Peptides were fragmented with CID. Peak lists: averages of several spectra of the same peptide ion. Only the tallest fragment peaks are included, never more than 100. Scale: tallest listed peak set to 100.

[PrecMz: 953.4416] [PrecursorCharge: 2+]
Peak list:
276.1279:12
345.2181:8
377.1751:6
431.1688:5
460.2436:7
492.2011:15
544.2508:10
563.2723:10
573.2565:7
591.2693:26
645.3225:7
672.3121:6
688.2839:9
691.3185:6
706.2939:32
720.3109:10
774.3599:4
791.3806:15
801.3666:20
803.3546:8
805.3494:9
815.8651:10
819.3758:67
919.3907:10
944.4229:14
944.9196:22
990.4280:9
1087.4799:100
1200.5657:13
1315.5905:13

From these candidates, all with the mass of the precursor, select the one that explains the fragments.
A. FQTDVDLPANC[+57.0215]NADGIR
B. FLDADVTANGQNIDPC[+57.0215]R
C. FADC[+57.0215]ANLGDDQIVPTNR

Choice A (FQTDVDLPANC[+57.0215]NADGIR). Count of matched b and y ions: 16 for A, 1 for B and 0 for C.

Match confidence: very strong, 99%
Assignments:
b2 276.1279
y3 345.2181
b3 377.1751
TDVD internal 431.1688
y4 460.2436
b4 492.2011
a5 563.2723
b5-H2O 573.2565
b5 591.2693
y6 645.3225
b6-H2O 688.2839
b6 706.2939
a7 791.3806
b7-H2O 801.3666
y7 805.3494
y15(2+) 815.8651
b7 819.3758
y8 919.3907
parent-H2O(2+) 944.4229
parent-NH3(2+) 944.9196
y9 990.4280
y10 1087.4799
y11 1200.5657
y12 1315.5905